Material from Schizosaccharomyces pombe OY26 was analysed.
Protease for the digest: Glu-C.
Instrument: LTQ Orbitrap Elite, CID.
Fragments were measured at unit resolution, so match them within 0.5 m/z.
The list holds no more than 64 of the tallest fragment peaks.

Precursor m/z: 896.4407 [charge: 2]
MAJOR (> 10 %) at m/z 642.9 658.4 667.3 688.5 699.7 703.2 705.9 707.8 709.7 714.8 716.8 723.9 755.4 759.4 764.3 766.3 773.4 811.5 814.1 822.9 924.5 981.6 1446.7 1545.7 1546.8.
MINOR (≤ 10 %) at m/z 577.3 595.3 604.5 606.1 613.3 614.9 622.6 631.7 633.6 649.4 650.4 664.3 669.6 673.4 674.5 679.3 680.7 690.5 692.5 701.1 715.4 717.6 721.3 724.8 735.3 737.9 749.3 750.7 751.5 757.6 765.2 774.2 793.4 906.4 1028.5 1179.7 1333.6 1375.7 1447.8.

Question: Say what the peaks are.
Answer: 595.3: b6-H2O; 613.3: b6; 614.9: b12++; 688.5: b13++; 692.5: b7-H2O; 723.9: b14++; 773.4: b15++; 793.4: y7-H2O or b8-H2O; 811.5: b8 or y7; 822.9: b16++; 906.4: b9-H2O; 924.5: b9; 981.6: y9 or b10; 1179.7: y11; 1375.7: b13; 1446.7: b14; 1447.8: b14 13C; 1545.7: b15; 1546.8: b15 13C

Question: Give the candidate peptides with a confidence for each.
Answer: LSFAGHPTIGSC(+57.02)FAVVE - confident